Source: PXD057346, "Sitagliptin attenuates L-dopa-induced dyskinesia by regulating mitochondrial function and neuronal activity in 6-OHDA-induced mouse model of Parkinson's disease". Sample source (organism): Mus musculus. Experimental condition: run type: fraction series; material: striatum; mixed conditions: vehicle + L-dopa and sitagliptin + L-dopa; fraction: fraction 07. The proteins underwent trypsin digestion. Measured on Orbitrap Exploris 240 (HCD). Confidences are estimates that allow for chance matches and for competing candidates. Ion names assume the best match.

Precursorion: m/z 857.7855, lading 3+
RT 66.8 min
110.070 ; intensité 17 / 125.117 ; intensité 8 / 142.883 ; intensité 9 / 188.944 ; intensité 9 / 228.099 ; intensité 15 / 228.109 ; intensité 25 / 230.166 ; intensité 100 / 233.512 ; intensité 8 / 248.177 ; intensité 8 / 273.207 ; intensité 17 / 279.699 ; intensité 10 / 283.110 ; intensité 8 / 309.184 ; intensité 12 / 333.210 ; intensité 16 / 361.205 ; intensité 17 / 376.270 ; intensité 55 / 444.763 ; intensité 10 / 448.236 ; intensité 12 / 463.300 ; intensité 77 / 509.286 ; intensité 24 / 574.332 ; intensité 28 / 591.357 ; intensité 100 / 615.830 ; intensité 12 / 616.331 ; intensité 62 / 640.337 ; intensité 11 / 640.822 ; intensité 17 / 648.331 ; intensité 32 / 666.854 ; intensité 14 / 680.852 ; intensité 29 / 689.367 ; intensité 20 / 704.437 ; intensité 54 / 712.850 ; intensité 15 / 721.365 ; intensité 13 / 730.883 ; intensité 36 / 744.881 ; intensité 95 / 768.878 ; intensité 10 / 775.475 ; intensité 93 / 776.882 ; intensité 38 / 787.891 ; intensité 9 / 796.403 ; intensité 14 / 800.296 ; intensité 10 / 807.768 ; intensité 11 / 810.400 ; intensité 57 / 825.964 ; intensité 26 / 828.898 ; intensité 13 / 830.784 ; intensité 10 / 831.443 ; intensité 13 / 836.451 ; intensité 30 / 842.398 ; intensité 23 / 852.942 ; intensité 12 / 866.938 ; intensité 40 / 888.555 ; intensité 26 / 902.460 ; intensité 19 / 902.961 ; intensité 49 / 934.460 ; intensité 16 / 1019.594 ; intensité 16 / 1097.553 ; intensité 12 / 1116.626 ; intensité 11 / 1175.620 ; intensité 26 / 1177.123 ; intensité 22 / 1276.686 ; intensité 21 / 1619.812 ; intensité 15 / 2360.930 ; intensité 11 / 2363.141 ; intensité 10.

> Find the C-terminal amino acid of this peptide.
Lysine, symbol K.

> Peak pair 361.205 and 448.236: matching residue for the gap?
The separation is 87.031, consistent with serine (S) at residue mass 87.032.

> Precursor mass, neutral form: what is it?
Taking the proton mass 1.00728 off the m/z and then multiplying by 3 gives 2570.335 Da.

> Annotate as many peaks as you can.
y1 +K[+229.1629] 376.270
y2 +S 463.300
y3 +Q 591.357
y4 +I 704.437
y5 +A 775.475
y6 +L 888.555
y7 +M 1019.594
y8^2 +Q 574.332
y9 +E 1276.686
y12 +EVD 1619.812
b1 +[+229.1629]-M 361.205
b2 +S 448.236
b7^2 648.331
b8^2 +E 712.850
b9^2 +Q 776.882
b10^2 +M 842.398
b12^2 +LA 934.460
y15-NH3^2 1097.553
b6-CH4SO 1116.626
a1 333.210
parent-CH4SO^3 836.451
int(SM[+15.9949]K[+229.1629]E) 721.365
intact tag 230.166

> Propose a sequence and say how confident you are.
[+229.1629]-MSM[+15.9949]K[+229.1629]EVDEQMLAIQSK[+229.1629] (firm)

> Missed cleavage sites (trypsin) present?
Yes: after K4 (1 in all).